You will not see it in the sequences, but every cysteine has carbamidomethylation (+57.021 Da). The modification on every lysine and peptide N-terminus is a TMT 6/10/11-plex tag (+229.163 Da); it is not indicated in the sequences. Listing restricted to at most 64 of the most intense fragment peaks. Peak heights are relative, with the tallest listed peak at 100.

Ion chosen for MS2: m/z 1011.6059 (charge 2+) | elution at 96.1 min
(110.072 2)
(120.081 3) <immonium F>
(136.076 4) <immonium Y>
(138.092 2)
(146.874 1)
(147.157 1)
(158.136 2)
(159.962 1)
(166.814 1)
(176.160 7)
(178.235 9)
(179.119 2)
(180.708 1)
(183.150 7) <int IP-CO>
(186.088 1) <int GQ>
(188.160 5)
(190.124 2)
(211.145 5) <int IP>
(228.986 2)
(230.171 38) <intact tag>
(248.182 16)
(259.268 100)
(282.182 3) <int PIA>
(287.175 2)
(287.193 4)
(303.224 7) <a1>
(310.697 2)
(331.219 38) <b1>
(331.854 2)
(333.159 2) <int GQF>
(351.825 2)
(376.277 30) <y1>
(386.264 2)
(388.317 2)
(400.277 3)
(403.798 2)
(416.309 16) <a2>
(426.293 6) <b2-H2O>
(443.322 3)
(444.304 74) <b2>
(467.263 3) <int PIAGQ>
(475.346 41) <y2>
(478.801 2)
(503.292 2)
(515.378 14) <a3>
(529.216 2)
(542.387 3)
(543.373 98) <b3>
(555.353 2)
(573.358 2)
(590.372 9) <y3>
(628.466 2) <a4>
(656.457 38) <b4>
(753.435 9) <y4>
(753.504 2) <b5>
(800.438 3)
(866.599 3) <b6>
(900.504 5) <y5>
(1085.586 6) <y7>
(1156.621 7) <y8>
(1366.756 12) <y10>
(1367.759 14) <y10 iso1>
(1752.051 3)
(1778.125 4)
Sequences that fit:
- TIVIPIAGQFYDVK, probability 99%
Modifications: only the fixed ones; Monoisotopic mass: 2021.1967 Da; Matched intensity: 71%; Cleavages seen: 12 of 13; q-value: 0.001; Neutral mass: 2021.197 Da; Termini: one end was not made by the enzyme

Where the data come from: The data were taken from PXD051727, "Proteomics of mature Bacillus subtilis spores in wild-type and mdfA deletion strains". The biological source of the sample is Bacillus subtilis PY79. Recorded for this sample: strain: PY79; material: mature spores; extract: high pH reversed-phase peptide fraction; fraction: 7. The digestion used trypsin. Which instrument? Orbitrap Fusion.